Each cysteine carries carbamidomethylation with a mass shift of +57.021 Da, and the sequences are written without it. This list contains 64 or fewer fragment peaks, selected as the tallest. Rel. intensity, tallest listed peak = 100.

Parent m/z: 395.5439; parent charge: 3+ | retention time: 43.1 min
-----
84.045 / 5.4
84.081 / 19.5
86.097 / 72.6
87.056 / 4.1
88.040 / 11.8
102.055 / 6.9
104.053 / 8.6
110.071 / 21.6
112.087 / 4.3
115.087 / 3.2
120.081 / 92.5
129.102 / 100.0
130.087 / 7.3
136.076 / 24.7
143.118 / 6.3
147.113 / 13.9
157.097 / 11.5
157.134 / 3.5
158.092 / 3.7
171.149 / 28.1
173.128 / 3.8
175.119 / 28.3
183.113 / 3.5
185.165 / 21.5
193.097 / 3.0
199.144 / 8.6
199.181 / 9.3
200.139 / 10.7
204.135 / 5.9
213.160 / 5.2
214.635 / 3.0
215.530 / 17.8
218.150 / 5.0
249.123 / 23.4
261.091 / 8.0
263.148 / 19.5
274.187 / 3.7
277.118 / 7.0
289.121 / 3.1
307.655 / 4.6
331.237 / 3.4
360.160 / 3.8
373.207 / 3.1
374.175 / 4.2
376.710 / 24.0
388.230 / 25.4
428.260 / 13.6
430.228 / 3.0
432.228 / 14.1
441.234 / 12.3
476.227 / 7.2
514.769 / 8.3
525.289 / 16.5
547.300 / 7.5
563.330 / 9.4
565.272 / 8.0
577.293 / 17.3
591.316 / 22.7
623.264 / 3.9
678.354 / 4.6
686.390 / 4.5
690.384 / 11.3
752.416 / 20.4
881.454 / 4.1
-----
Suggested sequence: GVFEGGLHGGVR
Conf.: near certain, 99%
Chemical formula: C52H81N17O15 | Mass error: +0.1 ppm | Share of listed intensity explained: 59% | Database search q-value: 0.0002 | Measured neutral mass: 1183.610 Da | Stretches of unproven order: G1-V2, G5-L7
Fragment matches: 175.119 is y_1, 274.187 is y_2, 388.230 is y_4, 525.289 is y_5, 263.148 is y_5 2+, 752.416 is y_8, 376.710 is y_8 2+, 881.454 is y_9, 441.234 is y_9 2+, 514.769 is y_10 2+, 157.097 is b_2, 158.092 is y_1-NH3, 432.228 is y_9-H2O 2+, 129.102 is a_2, 249.123 is internal-FE-CO, 277.118 is internal-FE, 84.045 is immonium E-H2O, 86.097 is immonium L/I, 102.055 is immonium E, 110.071 is immonium H, 112.087 is immonium R-NH3, 120.081 is immonium F

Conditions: Proteins were proteolysed with trypsin. Instrument = Q Exactive HF-X; fragmentation = HCD.